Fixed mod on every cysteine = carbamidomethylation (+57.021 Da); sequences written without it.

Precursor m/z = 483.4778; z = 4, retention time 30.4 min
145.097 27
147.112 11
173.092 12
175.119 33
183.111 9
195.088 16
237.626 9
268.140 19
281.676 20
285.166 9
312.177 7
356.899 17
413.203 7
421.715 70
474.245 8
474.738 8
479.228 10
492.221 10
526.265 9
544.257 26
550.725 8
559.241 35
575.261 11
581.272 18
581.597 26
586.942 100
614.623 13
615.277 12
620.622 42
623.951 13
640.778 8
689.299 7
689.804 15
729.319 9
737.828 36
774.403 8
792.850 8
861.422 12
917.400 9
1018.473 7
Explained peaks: 175.12 (y1 +R), 421.72 (y7^2), 479.23 (y8^2 +D), 559.24 (y9^2 +C), 640.78 (y10^2 +Y), 689.30 (y11^2 +P), 737.83 (y12^2 +P), 492.22 (y12^3), 544.26 (y13^3 +R), 586.94 (y14^3 +Q), 620.62 (y15^3 +T), 173.09 (b2 +AT), 413.20 (y7-NH3^2), 550.73 (y9-NH3^2), 729.32 (y12-NH3^2), 615.28 (b11-H2O^2), 145.10 (a2), 285.17 (QR internal)
Peptide call: ATQRPPYCDGTHRSER (0.99)
PTMs: only the fixed ones
Molecular formula: C78H123N29O27S
Calculated mass: 1929.8864 Da
Precursor error: -2.2 ppm
Bond coverage: 10 of 15
From protein: CDGSH iron-sulfur domain-containing protein 3, mitochondrial (CISD3, P0C7P0)
Observed mass: 1929.882 Da
Order not shown by the fragments: G10-E15

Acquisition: Species in the dataset: Homo sapiens and Mus musculus. The proteins had been digested by trypsin. Instrument = Q Exactive.